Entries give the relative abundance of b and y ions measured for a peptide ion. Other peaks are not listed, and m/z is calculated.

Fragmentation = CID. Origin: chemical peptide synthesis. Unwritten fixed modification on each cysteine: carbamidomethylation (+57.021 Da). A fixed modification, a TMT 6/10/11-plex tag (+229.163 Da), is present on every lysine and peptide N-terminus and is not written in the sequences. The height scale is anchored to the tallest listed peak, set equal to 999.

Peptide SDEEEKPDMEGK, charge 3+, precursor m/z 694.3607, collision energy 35
317.202	100	b1
376.276	100	y1
432.229	799	b2
433.297	989	y2
453.234	20	y6^2
561.272	330	b3
562.340	250	y3
588.811	889	b6^2
631.863	519	y7^2
637.337	110	b7^2
694.851	70	b8^2
696.384	60	y8^2
760.905	370	y9^2
808.407	90	y5
819.357	519	b5
825.426	999	y10^2
853.403	70	b11^2
882.940	200	y11^2
905.460	779	y6
1176.615	60	b6
1262.718	10	y7
1388.695	40	b8

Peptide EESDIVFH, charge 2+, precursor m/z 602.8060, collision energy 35
303.145	350	y2
359.213	20	b1
402.214	80	y3
488.255	40	b2
515.298	170	y4
575.287	10	b3
690.314	370	b4
717.357	20	y6
803.398	360	b5
902.467	959	b6
1049.535	999	b7

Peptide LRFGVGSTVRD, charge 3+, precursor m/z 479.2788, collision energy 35
250.181	229	b2^2
290.146	62	y2
317.661	21	y6^2
323.716	42	b3^2
343.254	229	b1
352.226	167	b4^2
367.196	62	y7^2
389.214	167	y3
395.706	62	y8^2
401.760	291	b5^2
430.271	229	b6^2
469.241	167	y9^2
490.262	167	y4
499.355	21	b2
524.311	999	b8^2
547.291	21	y10^2
573.845	625	b9^2
577.294	208	y5
634.315	750	y6
646.424	21	b3
651.896	21	b10^2
733.384	83	y7
790.405	83	y8
802.514	291	b5
937.474	83	y9
1047.615	21	b8

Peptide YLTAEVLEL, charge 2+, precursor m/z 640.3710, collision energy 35
261.145	166	y2
374.229	166	y3
473.297	55	y4
678.402	55	b4
807.445	333	b5
906.513	999	b6
1019.597	777	b7
1148.640	55	b8

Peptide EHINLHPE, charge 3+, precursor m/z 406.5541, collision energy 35
245.113	699	y2
248.639	80	b2^2
305.182	50	b3^2
359.213	50	b1
362.203	320	b4^2
382.172	20	y3
418.745	80	b5^2
487.274	999	b6^2
495.256	60	y4
496.272	400	b2
609.299	190	y5
722.383	30	y6
723.399	40	b4
836.483	170	b5